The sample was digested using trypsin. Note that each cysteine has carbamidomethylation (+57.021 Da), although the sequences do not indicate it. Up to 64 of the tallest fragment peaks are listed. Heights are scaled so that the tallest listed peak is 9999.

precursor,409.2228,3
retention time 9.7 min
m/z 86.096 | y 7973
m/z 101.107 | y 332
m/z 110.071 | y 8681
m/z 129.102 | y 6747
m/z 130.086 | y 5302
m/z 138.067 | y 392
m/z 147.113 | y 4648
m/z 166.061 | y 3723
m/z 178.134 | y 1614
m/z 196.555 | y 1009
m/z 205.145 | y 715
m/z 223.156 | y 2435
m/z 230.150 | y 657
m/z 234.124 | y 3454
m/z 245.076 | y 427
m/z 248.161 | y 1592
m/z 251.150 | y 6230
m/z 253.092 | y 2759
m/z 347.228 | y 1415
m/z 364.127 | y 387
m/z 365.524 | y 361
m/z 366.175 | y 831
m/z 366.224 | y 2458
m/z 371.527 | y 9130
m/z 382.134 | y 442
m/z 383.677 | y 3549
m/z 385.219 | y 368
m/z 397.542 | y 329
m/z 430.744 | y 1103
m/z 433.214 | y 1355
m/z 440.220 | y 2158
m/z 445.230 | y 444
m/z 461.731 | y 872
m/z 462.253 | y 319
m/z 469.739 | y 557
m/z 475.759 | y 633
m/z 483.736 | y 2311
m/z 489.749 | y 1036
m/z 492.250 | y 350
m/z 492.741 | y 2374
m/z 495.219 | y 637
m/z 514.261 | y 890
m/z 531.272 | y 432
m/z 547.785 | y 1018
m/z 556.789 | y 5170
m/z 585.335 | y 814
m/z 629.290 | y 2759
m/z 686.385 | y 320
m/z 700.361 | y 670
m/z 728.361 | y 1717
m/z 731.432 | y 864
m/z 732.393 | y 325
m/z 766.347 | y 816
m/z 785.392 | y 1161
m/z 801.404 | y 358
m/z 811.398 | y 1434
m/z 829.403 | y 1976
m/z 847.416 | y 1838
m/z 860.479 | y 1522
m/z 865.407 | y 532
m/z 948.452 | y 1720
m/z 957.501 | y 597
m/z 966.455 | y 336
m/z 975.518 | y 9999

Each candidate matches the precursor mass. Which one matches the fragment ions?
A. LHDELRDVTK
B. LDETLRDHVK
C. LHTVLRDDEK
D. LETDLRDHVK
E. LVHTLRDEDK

Candidate A: LHDELRDVTK.

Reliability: confident
Peaks accounted for: 147.11 [y1] | 248.16 [y2] | 347.23 [y3] | 462.25 [y4] | 731.43 [y6] | 366.22 [y6^2+] | 860.48 [y7] | 430.74 [y7^2+] | 975.52 [y8] | 556.79 [y9^2+] | 371.53 [y9^3+] | 251.15 [b2] | 366.18 [b3] | 495.22 [b4] | 440.22 [b7^2+] | 489.75 [b8^2+] | 129.10 [y1-H2O] | 130.09 [y1-NH3] | 230.15 [y2-H2O] | 445.23 [y4-NH3] | 957.50 [y8-H2O] | 547.79 [y9-H2O^2+] | 531.27 [b9-H2O^2+] | 223.16 [a2] | 245.08 [internal DE] | 253.09 [internal HD] | 364.13 [internal HDE-H2O] | 382.13 [internal HDE] | 385.22 [internal LRD] | 514.26 [internal DELR] | 86.10 [immonium L/I] | 101.11 [immonium K] | 110.07 [immonium H]